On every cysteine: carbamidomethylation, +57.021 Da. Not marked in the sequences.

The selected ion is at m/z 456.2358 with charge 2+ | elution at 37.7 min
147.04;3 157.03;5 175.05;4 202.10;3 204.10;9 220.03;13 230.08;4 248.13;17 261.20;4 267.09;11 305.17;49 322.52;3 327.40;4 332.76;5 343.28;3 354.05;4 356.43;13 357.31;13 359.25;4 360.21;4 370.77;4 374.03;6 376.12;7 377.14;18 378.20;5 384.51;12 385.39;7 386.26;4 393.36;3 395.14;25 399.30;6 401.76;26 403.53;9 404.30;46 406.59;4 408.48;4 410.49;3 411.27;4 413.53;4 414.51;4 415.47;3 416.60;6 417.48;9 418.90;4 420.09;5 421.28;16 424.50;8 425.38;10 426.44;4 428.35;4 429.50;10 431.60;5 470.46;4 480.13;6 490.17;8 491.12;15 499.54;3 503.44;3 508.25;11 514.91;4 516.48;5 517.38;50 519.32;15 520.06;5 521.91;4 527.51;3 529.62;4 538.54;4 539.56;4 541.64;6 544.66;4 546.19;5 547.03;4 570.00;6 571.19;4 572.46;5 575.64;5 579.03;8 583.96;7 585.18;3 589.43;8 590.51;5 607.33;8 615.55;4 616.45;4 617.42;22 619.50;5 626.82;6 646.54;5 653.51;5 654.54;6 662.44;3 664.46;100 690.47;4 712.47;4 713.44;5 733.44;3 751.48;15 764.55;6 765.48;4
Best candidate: CSFLVTGK
Assignment confidence: high, 99%
Modified residues: only the fixed ones
Calculated monoisotopic mass: 910.4582 Da
Explained intensity: 42%
Cleavages seen: 6 of 7
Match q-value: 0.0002
Measured neutral mass: 910.457 Da
Residues the ladder does not order: G7-K8
Fragment matches:
ion	m/z
y_6	664.46
y_5	517.38
y_3	305.17
y_4	404.30
b_3	395.14
b_3-18	377.14
b_2	248.13
y_7	751.48
a_2	220.03
b_4	508.25
y_2	204.10
b_5	607.33
b_3-18+i	378.20
b_2-18	230.08
y_7-18	733.44

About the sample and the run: The study's record names Mus musculus and Rattus norvegicus. Recorded for this sample: material: brain membrane fraction; treatment: affinity purification with anti-GBRA1; method: Orbitrap Elite, CID top10. Enzyme used for proteolysis: trypsin. Low-resolution MS/MS; allow 0.5 m/z on fragment masses.